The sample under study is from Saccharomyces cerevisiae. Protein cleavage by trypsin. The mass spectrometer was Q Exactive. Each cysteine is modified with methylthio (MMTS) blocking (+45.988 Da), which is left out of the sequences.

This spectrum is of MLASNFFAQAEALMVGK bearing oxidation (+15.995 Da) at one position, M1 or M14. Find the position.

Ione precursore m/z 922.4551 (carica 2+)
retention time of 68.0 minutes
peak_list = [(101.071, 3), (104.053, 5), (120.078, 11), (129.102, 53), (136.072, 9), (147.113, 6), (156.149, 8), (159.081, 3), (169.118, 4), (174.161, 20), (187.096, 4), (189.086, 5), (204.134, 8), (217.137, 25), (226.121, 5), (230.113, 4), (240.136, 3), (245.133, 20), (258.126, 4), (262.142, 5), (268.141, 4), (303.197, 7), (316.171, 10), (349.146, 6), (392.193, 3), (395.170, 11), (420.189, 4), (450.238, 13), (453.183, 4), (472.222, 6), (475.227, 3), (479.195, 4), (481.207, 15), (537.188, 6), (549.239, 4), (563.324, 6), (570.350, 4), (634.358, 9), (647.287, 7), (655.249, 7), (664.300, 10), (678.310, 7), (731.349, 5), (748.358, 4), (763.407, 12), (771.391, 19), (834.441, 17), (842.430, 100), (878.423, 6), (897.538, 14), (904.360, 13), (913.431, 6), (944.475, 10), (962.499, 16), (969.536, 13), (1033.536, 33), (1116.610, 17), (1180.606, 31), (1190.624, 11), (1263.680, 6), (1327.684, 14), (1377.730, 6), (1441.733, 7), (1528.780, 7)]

Judged by b2 at 245.133, y10 at 1033.536 and y11 at 1180.606, the fit is to M14 and not to M1. The site turns out to be M14: MLASNFFAQAEALM[Oxidation]VGK.

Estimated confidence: 0.99
Peak labels: 147.11 y1; 204.13 y2; 303.20 y3; 450.24 y4; 563.32 y5; 634.36 y6; 763.41 y7; 834.44 y8; 962.50 y9; 1033.54 y10; 1180.61 y11; 1327.68 y12; 1441.73 y13; 245.13 b2; 316.17 b3; 129.10 y1-H2O; 944.48 y9-H2O; 969.54 y10-CH4SO; 1116.61 y11-CH4SO; 1263.68 y12-CH4SO; 647.29 b6-NH3; 217.14 a2; 420.19 ASNF internal; 101.07 Imm-Q; 104.05 Imm-M; 120.08 Imm-F